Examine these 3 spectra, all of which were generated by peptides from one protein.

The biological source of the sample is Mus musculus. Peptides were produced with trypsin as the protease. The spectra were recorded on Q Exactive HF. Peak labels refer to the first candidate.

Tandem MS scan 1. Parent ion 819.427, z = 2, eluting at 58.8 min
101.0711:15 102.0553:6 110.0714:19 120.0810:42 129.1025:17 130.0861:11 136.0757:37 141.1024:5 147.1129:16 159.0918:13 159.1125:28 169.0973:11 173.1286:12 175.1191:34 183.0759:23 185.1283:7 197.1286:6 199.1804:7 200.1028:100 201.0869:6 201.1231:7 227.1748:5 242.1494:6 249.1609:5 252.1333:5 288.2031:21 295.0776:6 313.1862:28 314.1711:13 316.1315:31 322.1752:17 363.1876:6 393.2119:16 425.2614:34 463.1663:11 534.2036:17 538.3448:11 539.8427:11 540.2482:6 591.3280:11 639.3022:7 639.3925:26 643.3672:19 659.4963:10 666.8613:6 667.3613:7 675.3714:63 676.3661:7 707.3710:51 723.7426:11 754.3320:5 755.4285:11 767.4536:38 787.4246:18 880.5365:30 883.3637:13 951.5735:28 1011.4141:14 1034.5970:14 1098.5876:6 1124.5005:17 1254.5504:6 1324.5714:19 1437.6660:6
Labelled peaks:
- immonium Q, 101.0711
- immonium H, 110.0714
- y1, 175.1191
- a2, 197.1286
- y2, 288.2031
- internal ALQ, 313.1862
- internal PAM[Oxidation], 316.1315
- b3, 322.1752
- b4, 393.2119
- y3, 425.2614
- internal PAM[Oxidation]M[Oxidation], 463.1663
- internal PAM[Oxidation]M[Oxidation]A, 534.2036
- y4, 538.3448
- b5, 540.2482
- y5, 639.3925
- y12-CH4SO 2+, 675.3714
- y12 2+, 707.3710
- y6, 767.4536
- parent-CH4SO 2+, 787.4246
- y7, 880.5365
- y8, 951.5735
Rank 1: [Gln->pyro-Glu]-QLPAM[Oxidation]M[Oxidation]ALQTLHLR
Est. probability: 99%

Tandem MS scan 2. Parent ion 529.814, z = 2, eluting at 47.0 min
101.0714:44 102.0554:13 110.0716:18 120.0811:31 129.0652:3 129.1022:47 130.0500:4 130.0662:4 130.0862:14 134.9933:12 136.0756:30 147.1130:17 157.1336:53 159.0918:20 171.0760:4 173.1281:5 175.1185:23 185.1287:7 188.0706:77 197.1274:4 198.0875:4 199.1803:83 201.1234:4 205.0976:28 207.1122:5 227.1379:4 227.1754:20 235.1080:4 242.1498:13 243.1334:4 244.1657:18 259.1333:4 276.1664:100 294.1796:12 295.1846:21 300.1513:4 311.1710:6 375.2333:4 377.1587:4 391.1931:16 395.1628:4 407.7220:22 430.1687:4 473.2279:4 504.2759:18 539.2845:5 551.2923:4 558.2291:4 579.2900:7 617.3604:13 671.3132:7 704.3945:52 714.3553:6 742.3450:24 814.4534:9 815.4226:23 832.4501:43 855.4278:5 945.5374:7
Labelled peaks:
- immonium Q, 101.0714
- internal SL-CO, 173.1281
- y1, 175.1185
- a2, 199.1803
- internal SL, 201.1234
- b2, 227.1754
- internal LQ, 242.1498
- y2, 276.1664
- y3, 391.1931
- y7-H2O 2+, 407.7220
- y4, 504.2759
- y5, 617.3604
- y6, 704.3945
- y7-NH3, 815.4226
- y7, 832.4501
- y8, 945.5374
Rank 1: LLQSLLDTR
Est. probability: 99%

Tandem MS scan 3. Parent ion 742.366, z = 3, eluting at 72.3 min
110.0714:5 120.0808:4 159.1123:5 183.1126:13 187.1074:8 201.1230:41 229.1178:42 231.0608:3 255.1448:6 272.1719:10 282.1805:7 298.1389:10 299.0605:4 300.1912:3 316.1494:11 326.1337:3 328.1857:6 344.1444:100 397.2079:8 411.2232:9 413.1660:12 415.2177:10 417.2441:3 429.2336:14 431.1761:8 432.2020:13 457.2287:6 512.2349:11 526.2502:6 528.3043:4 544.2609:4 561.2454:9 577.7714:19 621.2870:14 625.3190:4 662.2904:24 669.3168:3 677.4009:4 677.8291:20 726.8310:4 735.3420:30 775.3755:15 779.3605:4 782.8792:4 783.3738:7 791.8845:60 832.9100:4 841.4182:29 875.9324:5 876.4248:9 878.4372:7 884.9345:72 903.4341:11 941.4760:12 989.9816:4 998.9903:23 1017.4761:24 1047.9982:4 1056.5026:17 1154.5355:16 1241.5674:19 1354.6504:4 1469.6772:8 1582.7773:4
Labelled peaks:
- immonium H, 110.0714
- internal SV-CO, 159.1123
- internal SV, 187.1074
- a2, 201.1230
- b2, 229.1178
- internal DD, 231.0608
- y2-NH3, 255.1448
- y2, 272.1719
- internal LSV-H2O, 282.1805
- internal LSV, 300.1912
- a3, 316.1494
- b3-H2O, 326.1337
- internal VLD, 328.1857
- b3, 344.1444
- internal DLSV, 415.2177
- a4, 429.2336
- internal DDLS, 431.1761
- y3, 432.2020
- b4, 457.2287
- b5-H2O, 526.2502
- b5, 544.2609
- y4, 561.2454
- y9 2+, 577.7714
- y10 2+, 621.2870
- b6-H2O, 625.3190
- y5, 662.2904
- y11-NH3 2+, 669.3168
- y11 2+, 677.8291
- y12-NH3 2+, 726.8310
- y12 2+, 735.3420
- y6, 775.3755
- y13-H2O 2+, 782.8792
- y13-NH3 2+, 783.3738
- y13 2+, 791.8845
- y14-NH3 2+, 832.9100
- y14 2+, 841.4182
- y15-H2O 2+, 875.9324
- y15-NH3 2+, 876.4248
- y15 2+, 884.9345
- y7, 903.4341
- y16 2+, 941.4760
- y17-H2O 2+, 989.9816
- y17 2+, 998.9903
- y8, 1017.4761
- y18-NH3 2+, 1047.9982
- y18 2+, 1056.5026
- y9, 1154.5355
- y10, 1241.5674
- y11, 1354.6504
- y12, 1469.6772
Rank 1: LDDLSVLDLSHNQLTEC[Carbamidomethyl]PR
Est. probability: 99%

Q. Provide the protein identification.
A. Protein flightless-1 homolog (Flii, Q9JJ28).

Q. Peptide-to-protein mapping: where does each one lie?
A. LDDLSVLDLSHNQLTECPR (103-121), QLPAMMALQTLHLR (193-206), LLQSLLDTR (765-773).

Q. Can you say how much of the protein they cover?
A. 3% coverage, from 42 of 1271 residues.